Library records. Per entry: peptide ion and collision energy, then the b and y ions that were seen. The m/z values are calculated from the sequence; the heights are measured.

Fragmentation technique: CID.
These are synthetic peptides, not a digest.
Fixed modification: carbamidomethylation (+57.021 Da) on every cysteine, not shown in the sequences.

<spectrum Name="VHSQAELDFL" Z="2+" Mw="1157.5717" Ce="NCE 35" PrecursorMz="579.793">
<mass_to_charge>237.135 279.170 383.198 394.197 440.712 452.225 507.281 514.246 523.262 636.324 652.305 707.361 765.389 880.416 922.452 1027.484</mass_to_charge>
<h>1 19 2 7 14 2 11 100 7 3 22 2 26 48 1 16</h>
<ion>"b2" "y2" "b7^2+" "y3" "b8^2+" "b4" "y4" "b9^2+" "b5" "y5" "b6" "y6" "b7" "b8" "y8" "b9"</ion>
</spectrum>

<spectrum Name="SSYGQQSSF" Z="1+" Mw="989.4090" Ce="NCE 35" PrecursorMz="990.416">
<mass_to_charge>395.156 468.209 523.215 596.267 651.273 653.289 738.305 816.352 825.337 903.384</mass_to_charge>
<h>3 14 22 6 60 13 47 100 67 6</h>
<ion>"b4" "y4" "b5" "y5" "b6" "y6" "b7" "y7" "b8" "y8"</ion>
</spectrum>

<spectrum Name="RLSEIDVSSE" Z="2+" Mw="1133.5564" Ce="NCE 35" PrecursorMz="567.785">
<mass_to_charge>235.092 322.124 357.224 407.227 421.193 450.743 486.267 494.259 536.220 599.351 649.304 714.378 813.446 900.479 987.511</mass_to_charge>
<h>25 37 1 11 8 7 5 4 20 25 4 16 100 44 23</h>
<ion>"y2" "y3" "b3" "b7^2+" "y4" "b8^2+" "b4" "b9^2+" "y5" "b5" "y6" "b6" "b7" "b8" "b9"</ion>
</spectrum>